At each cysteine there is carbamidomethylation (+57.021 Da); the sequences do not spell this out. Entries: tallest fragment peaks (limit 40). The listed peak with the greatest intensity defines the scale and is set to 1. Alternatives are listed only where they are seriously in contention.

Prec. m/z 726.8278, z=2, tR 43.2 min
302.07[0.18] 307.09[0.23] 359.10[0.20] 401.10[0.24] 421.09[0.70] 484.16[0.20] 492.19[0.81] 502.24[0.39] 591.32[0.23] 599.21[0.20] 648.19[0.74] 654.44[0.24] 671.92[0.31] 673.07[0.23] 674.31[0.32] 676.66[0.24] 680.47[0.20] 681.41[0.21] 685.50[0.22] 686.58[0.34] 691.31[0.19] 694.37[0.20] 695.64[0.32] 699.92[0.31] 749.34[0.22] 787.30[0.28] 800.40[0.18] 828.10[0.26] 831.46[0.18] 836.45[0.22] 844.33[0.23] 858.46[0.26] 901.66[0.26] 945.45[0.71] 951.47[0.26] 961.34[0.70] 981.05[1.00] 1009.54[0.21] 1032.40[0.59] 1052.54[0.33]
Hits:
1. [Formyl]-ICVTDSTGVANCK | fairly confident, 90%
Calculated mass: 1451.6385 Da
Intensity explained: 51%
Protein match: Claudin-10 (Cldn10, Q9Z0S6)
Organism: Mus musculus
Observed mass: 1451.641 Da
Order taken from the database: I1-C2, C12-K13
Interpreted peaks:
| m/z | ion |
|---|---|
| 302.07 | b2 |
| 307.09 | y2 |
| 401.10 | b3 |
| 421.09 | y3 |
| 484.16 | b4-H2O |
| 492.19 | y4 |
| 502.24 | b4 |
| 591.32 | y5 |
| 599.21 | b5-H2O |
| 648.19 | y6 |
| 749.34 | y7 |
| 787.30 | b7-H2O |
| 836.45 | y8 |
| 844.33 | b8-H2O |
| 951.47 | y9 |
| 961.34 | b9 |
| 1032.40 | b10 |
| 1052.54 | y10 |

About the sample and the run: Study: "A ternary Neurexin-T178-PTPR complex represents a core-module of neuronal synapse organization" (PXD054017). The study's record names Mus musculus and Rattus norvegicus. Sample conditions: material: brain membrane fraction; treatment: affinity purification with anti-NRX1-3; method: Orbitrap Elite, CID top10. Protease for the digest: trypsin. Acquired with CID fragmentation. Fragment m/z values are accurate only to about 0.5.